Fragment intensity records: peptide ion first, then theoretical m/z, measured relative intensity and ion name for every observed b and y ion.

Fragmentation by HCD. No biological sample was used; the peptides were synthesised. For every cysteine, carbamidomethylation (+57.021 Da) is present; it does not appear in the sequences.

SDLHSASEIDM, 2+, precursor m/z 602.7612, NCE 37
150.058;100 [y1]
265.085;71 [y2]
453.209;59 [b4]
540.241;34 [b5]
611.278;36 [b6]
698.310;25 [b7]
827.353;50 [b8]
940.437;16 [b9]

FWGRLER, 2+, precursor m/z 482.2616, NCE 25
175.119;100 [y1]
304.162;2 [y2]
315.688;6 [y5(2+)]
334.155;26 [b2]
395.206;2 [b6(2+)]
408.727;19 [y6(2+)]
417.246;14 [y3]
547.278;8 [b4]
630.368;13 [y5]
660.362;4 [b5]
789.404;77 [b6]
816.448;3 [y6]

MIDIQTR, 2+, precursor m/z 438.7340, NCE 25
175.119;1 [y1]
245.132;13 [b2]
276.167;2 [y2]
316.672;1 [y5(2+)]
360.159;7 [b3]
373.214;2 [y6(2+)]
404.225;7 [y3]
473.243;1 [b4]
517.309;13 [y4]
632.336;100 [y5]
745.420;21 [y6]

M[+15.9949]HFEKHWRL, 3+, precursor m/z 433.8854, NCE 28
132.102;17 [y1]
285.102;25 [b2]
288.203;8 [y2]
306.174;90 [y4(2+)]
370.222;17 [y5(2+)]
432.170;12 [b3]
434.743;11 [y6(2+)]
474.282;100 [y3]
508.277;74 [y7(2+)]
561.213;15 [b4]
576.807;49 [y8(2+)]
611.341;54 [y4]
739.436;10 [y5]
868.479;6 [y6]
1015.547;7 [y7]